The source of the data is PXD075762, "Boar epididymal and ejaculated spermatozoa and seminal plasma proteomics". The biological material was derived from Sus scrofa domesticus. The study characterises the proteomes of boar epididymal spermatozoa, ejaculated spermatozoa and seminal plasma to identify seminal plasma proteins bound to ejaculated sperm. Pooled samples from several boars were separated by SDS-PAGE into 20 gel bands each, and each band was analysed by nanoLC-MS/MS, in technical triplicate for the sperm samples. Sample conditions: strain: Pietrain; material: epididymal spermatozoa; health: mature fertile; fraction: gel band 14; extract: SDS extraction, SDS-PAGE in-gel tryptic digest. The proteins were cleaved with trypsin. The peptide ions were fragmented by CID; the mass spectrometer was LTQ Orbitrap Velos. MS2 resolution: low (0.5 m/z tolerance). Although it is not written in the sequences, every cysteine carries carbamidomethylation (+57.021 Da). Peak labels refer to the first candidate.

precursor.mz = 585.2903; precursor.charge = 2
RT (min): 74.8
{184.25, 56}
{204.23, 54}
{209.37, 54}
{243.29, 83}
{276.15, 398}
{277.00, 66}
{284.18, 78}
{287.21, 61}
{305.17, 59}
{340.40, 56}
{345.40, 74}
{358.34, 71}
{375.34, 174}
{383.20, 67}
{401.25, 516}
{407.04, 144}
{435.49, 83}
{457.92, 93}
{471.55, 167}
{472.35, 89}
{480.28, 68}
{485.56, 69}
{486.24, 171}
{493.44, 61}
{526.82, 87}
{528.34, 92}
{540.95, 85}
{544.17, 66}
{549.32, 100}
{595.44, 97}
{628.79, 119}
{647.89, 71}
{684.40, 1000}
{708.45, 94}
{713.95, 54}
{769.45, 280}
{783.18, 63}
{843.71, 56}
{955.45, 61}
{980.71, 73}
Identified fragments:
ion	m/z
y3	401.25
y5	684.40
y6++	407.04
y7++	480.28
b3	358.34
b4	486.24
b6	769.45
y2-NH3	287.21
y3-H2O	383.20
Sequences that fit:
  (pyro)-QVFQPWPER (good)
Modified residues: cyclisation to pyroglutamate on the N-terminus | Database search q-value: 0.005 | Order not shown by the fragments: Q1-V2, P5-W6, P7-R9